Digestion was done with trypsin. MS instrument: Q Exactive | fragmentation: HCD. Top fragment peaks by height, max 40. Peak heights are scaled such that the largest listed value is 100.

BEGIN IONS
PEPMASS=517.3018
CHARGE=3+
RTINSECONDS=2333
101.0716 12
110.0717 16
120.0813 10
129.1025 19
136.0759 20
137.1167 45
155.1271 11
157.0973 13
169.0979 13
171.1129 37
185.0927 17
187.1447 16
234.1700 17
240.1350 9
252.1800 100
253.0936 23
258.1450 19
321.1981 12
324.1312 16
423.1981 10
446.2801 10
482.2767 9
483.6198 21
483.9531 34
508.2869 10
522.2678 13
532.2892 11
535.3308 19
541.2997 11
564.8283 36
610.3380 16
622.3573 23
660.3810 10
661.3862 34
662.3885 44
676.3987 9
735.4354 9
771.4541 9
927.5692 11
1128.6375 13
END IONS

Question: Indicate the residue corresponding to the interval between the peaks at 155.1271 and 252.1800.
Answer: The match is proline (P): gap 97.0529, residue mass 97.0528.

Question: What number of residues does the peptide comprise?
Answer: The peptide has 15 residues.

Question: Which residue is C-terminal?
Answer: Lysine, i.e. K.

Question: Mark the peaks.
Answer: 101.07 is immonium Q, 137.12 is y1-H2O, 155.13 is y1, 171.11 is a2, 234.17 is y2-H2O, 252.18 is y2, 258.15 is a3, 321.20 is int PSK(+8.01), 483.62 is y14³⁺, 483.95 is y14³⁺ 13C, 508.29 is b10²⁺, 535.33 is y5, 564.83 is y11²⁺, 622.36 is y6, 676.40 is y13²⁺, 1128.64 is y11

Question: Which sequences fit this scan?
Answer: TPSK(+8.01)PPAQLSPSVPK(+8.01) (99%)